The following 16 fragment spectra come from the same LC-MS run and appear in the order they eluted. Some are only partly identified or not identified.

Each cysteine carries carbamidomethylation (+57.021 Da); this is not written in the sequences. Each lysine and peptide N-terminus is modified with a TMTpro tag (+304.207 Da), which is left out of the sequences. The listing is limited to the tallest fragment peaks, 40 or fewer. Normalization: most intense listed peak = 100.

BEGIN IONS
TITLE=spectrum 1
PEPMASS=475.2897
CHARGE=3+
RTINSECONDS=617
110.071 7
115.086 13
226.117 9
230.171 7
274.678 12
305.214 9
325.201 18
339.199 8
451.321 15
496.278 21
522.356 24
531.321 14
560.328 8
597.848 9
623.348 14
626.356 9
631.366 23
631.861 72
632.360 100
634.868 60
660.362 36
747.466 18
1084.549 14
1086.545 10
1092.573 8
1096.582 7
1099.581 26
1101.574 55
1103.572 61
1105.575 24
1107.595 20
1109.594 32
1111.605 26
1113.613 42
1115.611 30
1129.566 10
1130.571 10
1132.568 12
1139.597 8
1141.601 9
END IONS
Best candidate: SREPQAK
Probability: 70%
Ions assigned: b2++ at 274.678 | whole tag at 305.214 | b3++ at 339.199 | y1 at 451.321 | y2 at 522.356 | b2-NH3 at 531.321 | b3-NH3 at 660.362 | y4 at 747.466

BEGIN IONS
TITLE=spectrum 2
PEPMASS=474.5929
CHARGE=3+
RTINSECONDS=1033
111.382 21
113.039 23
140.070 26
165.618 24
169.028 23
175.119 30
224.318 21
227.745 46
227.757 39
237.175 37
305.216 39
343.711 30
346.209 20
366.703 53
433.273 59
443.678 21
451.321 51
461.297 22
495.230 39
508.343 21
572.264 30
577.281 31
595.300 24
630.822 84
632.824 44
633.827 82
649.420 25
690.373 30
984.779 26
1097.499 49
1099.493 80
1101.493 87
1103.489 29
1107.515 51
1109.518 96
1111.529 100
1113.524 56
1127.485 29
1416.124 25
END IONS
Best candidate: no peptide assigned

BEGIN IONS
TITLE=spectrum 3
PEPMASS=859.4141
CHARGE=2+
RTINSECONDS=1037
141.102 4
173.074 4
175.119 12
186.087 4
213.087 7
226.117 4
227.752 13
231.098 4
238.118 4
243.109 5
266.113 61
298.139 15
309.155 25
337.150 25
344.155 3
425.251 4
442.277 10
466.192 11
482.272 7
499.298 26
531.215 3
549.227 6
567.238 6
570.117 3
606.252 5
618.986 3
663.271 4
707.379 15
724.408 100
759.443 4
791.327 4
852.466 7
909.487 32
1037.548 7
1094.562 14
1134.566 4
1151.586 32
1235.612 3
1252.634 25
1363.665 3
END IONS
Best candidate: no reliable match

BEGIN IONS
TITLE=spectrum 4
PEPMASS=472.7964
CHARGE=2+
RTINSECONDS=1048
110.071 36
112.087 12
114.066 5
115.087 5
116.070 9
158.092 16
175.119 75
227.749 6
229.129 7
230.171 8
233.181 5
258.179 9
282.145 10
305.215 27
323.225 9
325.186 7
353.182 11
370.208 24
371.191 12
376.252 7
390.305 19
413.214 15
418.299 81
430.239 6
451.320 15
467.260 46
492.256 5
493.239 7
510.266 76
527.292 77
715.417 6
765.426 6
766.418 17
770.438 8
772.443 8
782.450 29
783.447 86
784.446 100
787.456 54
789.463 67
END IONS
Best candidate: unassigned

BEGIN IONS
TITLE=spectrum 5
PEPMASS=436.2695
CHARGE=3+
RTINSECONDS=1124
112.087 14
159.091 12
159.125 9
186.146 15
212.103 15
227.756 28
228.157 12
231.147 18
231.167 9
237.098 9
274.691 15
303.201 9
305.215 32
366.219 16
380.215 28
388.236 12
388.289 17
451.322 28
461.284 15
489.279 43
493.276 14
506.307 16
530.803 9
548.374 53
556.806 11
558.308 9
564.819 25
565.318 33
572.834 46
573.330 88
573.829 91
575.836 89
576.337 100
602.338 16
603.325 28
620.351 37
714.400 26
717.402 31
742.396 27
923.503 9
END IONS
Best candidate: no reliable match

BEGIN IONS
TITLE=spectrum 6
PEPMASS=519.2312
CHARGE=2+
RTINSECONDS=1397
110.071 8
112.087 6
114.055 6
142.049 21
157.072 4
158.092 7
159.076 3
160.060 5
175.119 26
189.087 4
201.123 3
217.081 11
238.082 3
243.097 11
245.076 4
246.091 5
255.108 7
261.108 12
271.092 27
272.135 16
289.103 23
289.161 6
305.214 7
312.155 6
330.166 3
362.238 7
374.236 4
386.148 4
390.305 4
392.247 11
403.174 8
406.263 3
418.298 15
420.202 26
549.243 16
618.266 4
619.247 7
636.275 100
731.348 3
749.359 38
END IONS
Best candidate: no confident match

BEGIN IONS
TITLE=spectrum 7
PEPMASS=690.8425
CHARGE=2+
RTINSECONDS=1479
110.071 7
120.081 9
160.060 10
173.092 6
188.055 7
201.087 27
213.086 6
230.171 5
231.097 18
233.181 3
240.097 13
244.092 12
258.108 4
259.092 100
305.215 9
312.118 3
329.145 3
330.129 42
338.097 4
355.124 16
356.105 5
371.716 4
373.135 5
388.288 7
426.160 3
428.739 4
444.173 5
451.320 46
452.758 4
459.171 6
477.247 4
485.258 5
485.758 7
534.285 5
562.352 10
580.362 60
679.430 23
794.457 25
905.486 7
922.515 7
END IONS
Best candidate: not identified

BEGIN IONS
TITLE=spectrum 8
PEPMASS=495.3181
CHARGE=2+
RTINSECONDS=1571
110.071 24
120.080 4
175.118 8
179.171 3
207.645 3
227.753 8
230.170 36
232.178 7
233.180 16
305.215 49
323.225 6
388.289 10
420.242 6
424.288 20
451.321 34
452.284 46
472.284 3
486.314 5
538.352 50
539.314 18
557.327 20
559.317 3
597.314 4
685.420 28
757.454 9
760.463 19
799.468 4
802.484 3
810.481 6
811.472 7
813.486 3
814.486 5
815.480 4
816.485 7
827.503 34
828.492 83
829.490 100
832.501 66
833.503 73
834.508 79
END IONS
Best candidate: no reliable match

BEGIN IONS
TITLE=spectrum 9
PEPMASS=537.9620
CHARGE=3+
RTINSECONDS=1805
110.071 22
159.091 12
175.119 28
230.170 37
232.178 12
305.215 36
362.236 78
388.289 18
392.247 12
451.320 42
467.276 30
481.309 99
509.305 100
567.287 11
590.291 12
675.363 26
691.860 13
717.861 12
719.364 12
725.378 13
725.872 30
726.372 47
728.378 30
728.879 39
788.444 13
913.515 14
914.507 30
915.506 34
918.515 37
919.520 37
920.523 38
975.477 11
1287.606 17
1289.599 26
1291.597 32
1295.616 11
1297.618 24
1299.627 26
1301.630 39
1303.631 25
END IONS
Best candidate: not identified

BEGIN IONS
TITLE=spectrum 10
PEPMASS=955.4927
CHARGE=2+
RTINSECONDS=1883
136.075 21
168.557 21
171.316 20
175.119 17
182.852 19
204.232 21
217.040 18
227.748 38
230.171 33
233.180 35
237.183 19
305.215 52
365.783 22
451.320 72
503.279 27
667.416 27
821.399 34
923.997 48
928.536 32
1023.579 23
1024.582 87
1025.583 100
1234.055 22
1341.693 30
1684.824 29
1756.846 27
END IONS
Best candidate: unidentified

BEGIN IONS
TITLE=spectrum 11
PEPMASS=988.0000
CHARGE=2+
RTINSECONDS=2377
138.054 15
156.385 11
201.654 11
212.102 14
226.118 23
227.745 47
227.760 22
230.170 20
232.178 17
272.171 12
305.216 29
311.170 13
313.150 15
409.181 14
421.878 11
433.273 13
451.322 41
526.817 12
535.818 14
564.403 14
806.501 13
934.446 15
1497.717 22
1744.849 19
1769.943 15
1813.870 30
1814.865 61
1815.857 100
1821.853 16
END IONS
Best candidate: none found

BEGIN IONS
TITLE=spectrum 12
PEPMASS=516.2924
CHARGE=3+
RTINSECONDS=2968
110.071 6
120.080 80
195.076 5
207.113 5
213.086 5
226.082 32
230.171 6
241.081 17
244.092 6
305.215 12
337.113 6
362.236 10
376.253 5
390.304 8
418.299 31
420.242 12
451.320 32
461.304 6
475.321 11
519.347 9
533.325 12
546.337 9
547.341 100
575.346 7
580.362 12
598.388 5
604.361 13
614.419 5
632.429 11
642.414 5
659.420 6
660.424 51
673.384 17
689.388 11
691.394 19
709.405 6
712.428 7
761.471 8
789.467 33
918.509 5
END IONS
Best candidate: DLASFEEK
Probability: 98%
Chemical formula: C57[13C]14H113N11[15N]4O22
Precursor error: +1.2 ppm
Backbone bonds with an ion: 7 of 7
Ions assigned: imm. F at 120.080 | whole tag at 305.215 | b1 at 420.242 | y1 at 451.320 | b2 at 533.325 | y2 at 580.362 | b3 at 604.361 | b4-H2O at 673.384 | b4 at 691.394 | y3 at 709.405

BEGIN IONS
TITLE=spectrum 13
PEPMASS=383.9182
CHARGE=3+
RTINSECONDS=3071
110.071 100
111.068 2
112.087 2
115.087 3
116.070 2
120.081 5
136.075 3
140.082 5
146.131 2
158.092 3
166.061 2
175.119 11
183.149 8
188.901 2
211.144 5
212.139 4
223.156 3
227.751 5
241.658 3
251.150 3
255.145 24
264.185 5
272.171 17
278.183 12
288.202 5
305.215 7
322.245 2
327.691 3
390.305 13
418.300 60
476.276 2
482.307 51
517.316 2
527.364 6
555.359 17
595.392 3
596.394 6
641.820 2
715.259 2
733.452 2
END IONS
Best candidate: LHLPLPR
Probability: 35%
Competing matches: IHLPLPR [35%]
Ions assigned (first sequence): imm. H at 110.071 | imm. R-NH3 at 112.087 | y1-NH3 at 158.092 | y1 at 175.119 | int LP-CO at 183.149 | int LP at 211.144 | int HL-CO at 223.156 | y4++ at 241.658 | int HL at 251.150 | y2-NH3 at 255.145 | y2 at 272.171 | b2++ at 278.183 | whole tag at 305.215 | a1 at 390.305 | b1 at 418.300 | y4 at 482.307 | a2 at 527.364 | b2 at 555.359 | y5 at 595.392

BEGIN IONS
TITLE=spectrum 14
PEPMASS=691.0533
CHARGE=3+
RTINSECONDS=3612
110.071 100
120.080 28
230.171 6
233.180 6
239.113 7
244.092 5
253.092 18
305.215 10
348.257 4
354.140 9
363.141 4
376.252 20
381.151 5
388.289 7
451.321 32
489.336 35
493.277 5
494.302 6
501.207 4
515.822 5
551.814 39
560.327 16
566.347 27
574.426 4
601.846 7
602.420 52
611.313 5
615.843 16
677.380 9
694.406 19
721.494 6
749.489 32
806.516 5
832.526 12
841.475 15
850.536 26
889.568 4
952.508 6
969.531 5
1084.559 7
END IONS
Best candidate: none found

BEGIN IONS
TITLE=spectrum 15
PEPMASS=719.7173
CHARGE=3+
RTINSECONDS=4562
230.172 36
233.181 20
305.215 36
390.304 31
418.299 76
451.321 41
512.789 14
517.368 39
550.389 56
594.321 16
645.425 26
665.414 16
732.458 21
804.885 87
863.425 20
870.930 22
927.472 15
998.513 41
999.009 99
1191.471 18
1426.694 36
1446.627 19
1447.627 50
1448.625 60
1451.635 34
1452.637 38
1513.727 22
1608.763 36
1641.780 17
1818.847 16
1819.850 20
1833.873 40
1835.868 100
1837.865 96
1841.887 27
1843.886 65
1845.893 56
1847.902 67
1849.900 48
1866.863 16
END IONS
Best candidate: unknown

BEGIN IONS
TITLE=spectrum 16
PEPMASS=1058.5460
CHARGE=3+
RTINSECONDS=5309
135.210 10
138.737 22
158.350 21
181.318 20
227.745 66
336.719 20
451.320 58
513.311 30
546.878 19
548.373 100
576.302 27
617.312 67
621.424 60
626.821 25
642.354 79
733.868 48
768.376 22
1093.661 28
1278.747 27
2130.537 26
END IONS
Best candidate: no confident match

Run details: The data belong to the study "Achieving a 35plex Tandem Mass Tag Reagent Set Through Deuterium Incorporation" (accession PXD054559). The biological source of the sample is Homo sapiens. The sample: material: cells. The proteins were cleaved with trypsin. Acquired with HCD fragmentation.